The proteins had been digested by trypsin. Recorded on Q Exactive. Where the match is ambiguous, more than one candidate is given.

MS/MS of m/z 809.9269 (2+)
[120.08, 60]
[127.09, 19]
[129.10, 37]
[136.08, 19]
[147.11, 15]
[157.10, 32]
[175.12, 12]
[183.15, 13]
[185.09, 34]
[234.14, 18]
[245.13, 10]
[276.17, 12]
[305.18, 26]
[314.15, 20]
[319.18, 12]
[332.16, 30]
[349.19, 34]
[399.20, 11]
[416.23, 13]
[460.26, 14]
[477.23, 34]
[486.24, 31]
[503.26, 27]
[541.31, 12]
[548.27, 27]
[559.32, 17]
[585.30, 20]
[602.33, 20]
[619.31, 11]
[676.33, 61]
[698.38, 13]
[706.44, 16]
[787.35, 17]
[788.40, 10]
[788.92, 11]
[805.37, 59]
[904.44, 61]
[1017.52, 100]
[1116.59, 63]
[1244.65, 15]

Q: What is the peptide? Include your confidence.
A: SPFK[Carbamyl]VLVEGAAGDASK (90%)

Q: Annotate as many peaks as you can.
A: 120.08: F immonium; 129.10: y1-H2O+; 147.11: y1+; 157.10: a2+; 185.09: b2+; 234.14: y2+; 245.13: internal PF; 305.18: y3+; 314.15: b3-H2O+; 319.18: internal FK[Carbamyl]; 332.16: b3+; 416.23: internal PFK[Carbamyl]; 477.23: y5+; 486.24: b4-NH3+; 503.26: b4+; 548.27: y6+; 585.30: b5-NH3+; 602.33: b5+; 619.31: y7+; 676.33: y8+; 698.38: b6-NH3+; 787.35: y9-H2O+; 805.37: y9+; 904.44: y10+; 1017.52: y11+; 1116.59: y12+

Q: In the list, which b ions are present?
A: b2, b3, b4 and b5.

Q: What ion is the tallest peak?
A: What appears at m/z 1017.52 is y11+, namely the last 11 residues (LVEGAAGDASK), charge 1+.

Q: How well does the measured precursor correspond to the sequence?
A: Error in ppm: +1.9 (calculated m/z 809.9254).